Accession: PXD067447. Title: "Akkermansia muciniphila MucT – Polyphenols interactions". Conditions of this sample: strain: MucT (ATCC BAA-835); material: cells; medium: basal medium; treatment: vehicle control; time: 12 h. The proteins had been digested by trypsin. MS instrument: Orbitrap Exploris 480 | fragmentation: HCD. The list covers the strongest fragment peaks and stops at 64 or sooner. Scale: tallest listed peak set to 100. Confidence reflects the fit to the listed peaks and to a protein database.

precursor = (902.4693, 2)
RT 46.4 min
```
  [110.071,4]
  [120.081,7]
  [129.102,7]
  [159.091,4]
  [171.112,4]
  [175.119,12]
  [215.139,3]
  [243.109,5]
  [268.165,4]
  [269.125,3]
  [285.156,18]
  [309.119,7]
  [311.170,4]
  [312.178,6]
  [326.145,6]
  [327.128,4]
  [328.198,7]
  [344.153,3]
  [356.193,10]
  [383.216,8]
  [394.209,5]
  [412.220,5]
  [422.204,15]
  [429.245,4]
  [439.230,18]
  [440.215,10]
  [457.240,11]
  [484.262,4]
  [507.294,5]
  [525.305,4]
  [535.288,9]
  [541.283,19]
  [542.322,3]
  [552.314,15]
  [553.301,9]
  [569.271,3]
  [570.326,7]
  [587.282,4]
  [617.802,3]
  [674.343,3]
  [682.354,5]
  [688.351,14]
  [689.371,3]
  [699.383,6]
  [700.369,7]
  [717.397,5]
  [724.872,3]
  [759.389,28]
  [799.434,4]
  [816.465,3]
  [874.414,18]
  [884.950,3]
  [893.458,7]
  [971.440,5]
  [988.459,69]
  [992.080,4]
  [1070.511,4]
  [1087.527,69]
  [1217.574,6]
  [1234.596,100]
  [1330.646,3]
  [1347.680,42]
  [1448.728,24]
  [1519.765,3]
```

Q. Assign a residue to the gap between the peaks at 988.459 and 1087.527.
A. Difference 99.068, in line with valine (V) (residue mass 99.068).

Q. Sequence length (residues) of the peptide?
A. Length: 17 residues.

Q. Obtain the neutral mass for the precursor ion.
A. The calculation (m/z − 1.00728) × 2 returns 1802.924 Da.

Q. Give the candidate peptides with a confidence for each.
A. LGNATLFVNDAFGTAHR
Match confidence: highly likely

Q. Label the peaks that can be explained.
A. imm(H) (110.071) | imm(F) (120.081) | b(2) (171.112) | y(1) (175.119) | internal TL (215.139) | internal GNA (243.109) | b(3) (285.156) | y(2) (312.178) | a(4) (328.198) | b(4) (356.193) | y(3) (383.216) | a(5) (429.245) | b(5)-18 (439.230) | b(5)-17 (440.215) | b(5) (457.240) | y(4) (484.262) | y(5) (541.283) | b(6)-18 (552.314) | b(6)-17 (553.301) | b(6) (570.326) | y(11)(2+) (617.802) | y(12)(2+) (674.343) | y(6) (688.351) | b(7)-18 (699.383) | b(7)-17 (700.369) | b(7) (717.397) | y(13)(2+) (724.872) | y(7) (759.389) | b(8)-17 (799.434) | b(8) (816.465) | y(8) (874.414) | prec-18(2+) (893.458) | y(9)-17 (971.440) | y(9) (988.459) | y(10)-17 (1070.511) | y(10) (1087.527) | y(11)-17 (1217.574) | y(11) (1234.596) | y(12)-17 (1330.646) | y(12) (1347.680) | y(13) (1448.728) | y(14) (1519.765)

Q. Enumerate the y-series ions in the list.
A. y1, y2, y3, y4, y5, y6, y7, y8, y9, y10, y11, y12, y13 and y14.

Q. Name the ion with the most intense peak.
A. The peak at m/z 1234.596 is assigned to y(11), which represents the last 11 residues (FVNDAFGTAHR), charge 1+.

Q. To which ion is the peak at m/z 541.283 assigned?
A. That peak, m/z 541.283, is y(5): the last 5 residues (GTAHR), charge 1+.